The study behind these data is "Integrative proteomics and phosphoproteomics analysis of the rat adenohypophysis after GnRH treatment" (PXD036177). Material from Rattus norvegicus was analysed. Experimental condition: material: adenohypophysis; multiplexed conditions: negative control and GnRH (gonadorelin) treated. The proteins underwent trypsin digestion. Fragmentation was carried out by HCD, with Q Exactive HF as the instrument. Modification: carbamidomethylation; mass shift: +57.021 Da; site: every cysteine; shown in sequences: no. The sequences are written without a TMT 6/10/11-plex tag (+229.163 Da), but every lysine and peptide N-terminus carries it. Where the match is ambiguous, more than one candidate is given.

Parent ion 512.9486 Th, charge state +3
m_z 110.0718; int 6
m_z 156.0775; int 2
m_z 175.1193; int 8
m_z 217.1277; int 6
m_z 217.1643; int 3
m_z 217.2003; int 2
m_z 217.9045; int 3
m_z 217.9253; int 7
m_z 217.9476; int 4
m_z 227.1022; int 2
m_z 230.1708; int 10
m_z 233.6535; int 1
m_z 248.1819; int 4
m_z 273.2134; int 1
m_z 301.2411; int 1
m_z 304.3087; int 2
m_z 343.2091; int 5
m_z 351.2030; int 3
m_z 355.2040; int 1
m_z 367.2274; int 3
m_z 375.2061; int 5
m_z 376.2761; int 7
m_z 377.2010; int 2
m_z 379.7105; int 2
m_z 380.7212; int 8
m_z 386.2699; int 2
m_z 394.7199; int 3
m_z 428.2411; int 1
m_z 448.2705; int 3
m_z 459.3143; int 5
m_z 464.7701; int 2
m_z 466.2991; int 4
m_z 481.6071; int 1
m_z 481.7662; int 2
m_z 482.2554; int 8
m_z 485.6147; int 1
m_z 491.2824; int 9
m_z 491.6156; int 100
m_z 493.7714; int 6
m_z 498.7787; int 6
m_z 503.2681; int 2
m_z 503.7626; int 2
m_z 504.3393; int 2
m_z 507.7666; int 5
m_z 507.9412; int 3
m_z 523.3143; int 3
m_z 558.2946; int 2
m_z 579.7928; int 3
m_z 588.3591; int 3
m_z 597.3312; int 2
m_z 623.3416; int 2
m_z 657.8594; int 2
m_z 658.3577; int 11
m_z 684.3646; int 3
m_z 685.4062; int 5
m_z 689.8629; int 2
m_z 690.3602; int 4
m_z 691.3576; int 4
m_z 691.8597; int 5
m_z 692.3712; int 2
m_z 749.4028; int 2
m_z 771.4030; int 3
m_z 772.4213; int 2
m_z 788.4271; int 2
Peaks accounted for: y1 +K at 376.2761 | y2 +M(+15.99) at 523.3143 | y4 +PE at 749.4028 | y4++ at 375.2061 | b1 +R at 386.2699 | b4++ +PMS at 351.2030 | b5 +S at 788.4271 | b5++ at 394.7199 | b7++ +PE at 507.7666 | y2-CH4SO at 459.3143 | y3-CH4SO at 588.3591 | y4-CH4SO at 685.4062 | y4-CH4SO++ at 343.2091 | b2-NH3 at 466.2991 | b2-NH3++ at 233.6535 | b3-NH3 at 597.3312 | b4-NH3 at 684.3646 | b5-NH3 at 771.4030 | prec-CH4SO+++ at 491.6156 | intact tag at 230.1708
Match: RPMSSPEM(+15.99)K
Chance of being right: 0.90
Modifications: oxidation on M8 | Monoisotopic mass: 1535.8206 Da | Cleavages seen: 5 of 8